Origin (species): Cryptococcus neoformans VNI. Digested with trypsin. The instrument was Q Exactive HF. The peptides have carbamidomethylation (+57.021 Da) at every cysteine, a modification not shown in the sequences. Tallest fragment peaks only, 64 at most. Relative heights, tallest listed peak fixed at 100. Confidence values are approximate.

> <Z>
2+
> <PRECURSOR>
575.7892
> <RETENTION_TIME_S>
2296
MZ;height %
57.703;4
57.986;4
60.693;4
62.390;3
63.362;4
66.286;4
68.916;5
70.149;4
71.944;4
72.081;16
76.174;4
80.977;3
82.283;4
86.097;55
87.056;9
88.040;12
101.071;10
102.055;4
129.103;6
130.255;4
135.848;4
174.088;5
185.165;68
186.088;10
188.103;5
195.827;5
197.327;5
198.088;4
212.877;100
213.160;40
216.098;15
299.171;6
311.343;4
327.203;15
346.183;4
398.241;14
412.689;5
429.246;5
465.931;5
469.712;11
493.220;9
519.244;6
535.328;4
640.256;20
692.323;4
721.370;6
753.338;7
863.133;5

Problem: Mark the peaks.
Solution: {"a2": 185.17, "immonium L/I": 86.10, "b2": 213.16, "y5": 640.26, "immonium V": 72.08, "b3": 327.20, "b4": 398.24, "y8++": 469.71, "internal NA": 186.09, "immonium N": 87.06, "y4": 493.22, "y6": 753.34, "internal NAL": 299.17, "y9++": 519.24, "y7++": 412.69, "y3": 346.18}

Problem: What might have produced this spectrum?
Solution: LVNALM(ox)M(ox)NGR [99%]

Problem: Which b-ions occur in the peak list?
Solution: b2, b3 and b4.